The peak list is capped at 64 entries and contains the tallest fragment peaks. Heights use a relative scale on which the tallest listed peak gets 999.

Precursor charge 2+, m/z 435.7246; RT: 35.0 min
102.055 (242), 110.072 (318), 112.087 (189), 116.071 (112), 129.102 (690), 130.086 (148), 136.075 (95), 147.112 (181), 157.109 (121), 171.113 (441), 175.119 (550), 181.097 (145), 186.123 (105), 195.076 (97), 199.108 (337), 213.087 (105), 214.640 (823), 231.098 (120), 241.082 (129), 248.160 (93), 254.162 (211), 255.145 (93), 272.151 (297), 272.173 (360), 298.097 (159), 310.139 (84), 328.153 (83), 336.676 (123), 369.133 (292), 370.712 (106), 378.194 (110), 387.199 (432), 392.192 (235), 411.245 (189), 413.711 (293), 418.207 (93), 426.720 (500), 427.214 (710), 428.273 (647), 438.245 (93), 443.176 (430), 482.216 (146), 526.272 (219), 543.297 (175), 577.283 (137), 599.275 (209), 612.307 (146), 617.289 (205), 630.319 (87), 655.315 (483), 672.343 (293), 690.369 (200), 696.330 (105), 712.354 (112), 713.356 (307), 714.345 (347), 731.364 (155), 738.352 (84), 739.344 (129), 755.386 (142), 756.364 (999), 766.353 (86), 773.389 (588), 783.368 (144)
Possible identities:
* PTDERPR (confidence 60%)
* none of these (confidence 40%)
Neutral mass: 869.435 Da
Peak labels: 756.364 = y6-17; 427.214 = prec-17^2+; 428.273 = y3; 773.389 = y6; 175.119 = y1; 426.720 = prec-18^2+; 655.315 = y5-17; 171.113 = a2; 387.199 = y6^2+; 443.176 = b4; 272.173 = y2; 199.108 = b2; 672.343 = y5; 102.055 = Imm-E; 254.162 = y2-18; 599.275 = b5; 112.087 = Imm-R-17; 411.245 = y3-17; 181.097 = b2-18; 755.386 = y6-18; 336.676 = y5^2+; 157.109 = y1-18; 378.194 = y6-18^2+; 696.330 = b6; 255.145 = y2-17

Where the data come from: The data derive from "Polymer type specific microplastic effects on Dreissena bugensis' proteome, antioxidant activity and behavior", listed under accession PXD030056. Organism: Dreissena rostriformis bugensis. Experimental condition: material: digestive gland. The peptides result from digestion with trypsin. Which instrument? Q Exactive HF-X.